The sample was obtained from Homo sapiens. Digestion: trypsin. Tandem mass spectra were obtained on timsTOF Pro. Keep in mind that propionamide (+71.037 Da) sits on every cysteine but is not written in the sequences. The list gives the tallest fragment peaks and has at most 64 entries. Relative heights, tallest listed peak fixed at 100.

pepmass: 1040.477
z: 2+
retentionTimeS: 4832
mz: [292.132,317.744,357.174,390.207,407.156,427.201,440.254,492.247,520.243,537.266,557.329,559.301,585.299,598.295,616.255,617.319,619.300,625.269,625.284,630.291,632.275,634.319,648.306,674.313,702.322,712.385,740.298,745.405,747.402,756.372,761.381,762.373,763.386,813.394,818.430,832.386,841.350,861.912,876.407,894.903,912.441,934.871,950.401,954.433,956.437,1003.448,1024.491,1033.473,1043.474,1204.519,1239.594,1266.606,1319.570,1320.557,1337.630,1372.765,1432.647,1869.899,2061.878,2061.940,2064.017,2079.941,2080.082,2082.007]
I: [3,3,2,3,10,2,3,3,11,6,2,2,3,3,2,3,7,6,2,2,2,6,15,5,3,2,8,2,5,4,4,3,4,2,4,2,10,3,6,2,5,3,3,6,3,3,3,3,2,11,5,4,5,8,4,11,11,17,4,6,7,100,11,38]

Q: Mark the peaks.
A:
y(4): 625.269
y(5) +D: 740.298
y(6) +T: 841.350
y(7) +L: 954.433
y(9) +YS: 1204.519
y(10) +D: 1319.570
y(11) +L: 1432.647
y(14)++ +DLQ: 894.903
b(2) +YQ: 292.132
b(3) +D: 407.156
b(4) +L: 520.243
b(5) +Q: 648.306
b(6) +L: 761.381
b(7) +D: 876.407
b(10) +YSL: 1239.594
b(5)-H2O: 630.291
a(4): 492.247
precursor: 2079.941
internal QDL: 357.174

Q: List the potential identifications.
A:
- YQDLQLDYSLTDEFCR [confident]